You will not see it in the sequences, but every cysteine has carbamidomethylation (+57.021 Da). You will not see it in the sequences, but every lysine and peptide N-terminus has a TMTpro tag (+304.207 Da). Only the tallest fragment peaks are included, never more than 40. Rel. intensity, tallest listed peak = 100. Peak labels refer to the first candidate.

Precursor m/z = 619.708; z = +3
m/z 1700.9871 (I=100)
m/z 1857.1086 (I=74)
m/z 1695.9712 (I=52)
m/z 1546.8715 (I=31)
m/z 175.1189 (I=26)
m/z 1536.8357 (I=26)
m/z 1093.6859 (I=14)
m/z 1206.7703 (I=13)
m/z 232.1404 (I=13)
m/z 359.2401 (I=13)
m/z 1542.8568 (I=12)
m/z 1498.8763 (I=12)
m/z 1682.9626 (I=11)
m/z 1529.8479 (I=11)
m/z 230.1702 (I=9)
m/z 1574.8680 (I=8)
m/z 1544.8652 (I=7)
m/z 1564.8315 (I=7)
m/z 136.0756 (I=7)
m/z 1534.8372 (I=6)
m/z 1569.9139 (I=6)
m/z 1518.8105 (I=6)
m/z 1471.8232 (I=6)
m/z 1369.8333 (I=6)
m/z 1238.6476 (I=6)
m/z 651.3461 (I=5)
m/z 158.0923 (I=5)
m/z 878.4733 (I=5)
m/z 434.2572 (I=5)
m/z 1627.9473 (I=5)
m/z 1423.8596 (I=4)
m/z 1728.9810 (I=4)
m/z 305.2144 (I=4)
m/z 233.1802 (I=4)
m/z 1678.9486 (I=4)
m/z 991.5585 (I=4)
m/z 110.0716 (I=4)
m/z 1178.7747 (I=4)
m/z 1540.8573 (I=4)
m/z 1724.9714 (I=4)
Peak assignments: 1857.11 = p | 175.12 = y1 | 1093.69 = b4 | 1206.77 = b5 | 359.24 = y3 | 1498.88 = b7 | 136.08 = imm(Y) | 1569.91 = b8 | 1369.83 = b6 | 651.35 = y5 | 158.09 = y1-NH3 | 878.47 = y7 | 434.26 = b1 | 1423.86 = y9 | 305.21 = cleaved tag | 991.56 = y8 | 1178.77 = a5
Sequence: EKLNIYEALR - 0.99
Mods: only the fixed ones
Formula: C72[13C]14H143N17[15N]4O23
Bond coverage: 9 of 9
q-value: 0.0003
Protein match: Plectin isoform X1 (LOC103048428, A0A9F3QTW4)
Measured neutral mass: 1856.102 Da
Order taken from the database: none

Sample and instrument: Organism(s): Python bivittatus. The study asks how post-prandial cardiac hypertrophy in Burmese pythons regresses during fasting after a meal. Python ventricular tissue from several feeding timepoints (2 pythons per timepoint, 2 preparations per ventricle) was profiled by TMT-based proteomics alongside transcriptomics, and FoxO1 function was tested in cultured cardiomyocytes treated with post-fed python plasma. Sample details: material: heart ventricle tissue; mixed: pooled feeding timepoints (TMT multiplex). Proteolysis: trypsin. Acquired on Q Exactive HF-X. The peak lists were processed by MaxQuant, which moves fragments of known charge to their 1+ m/z.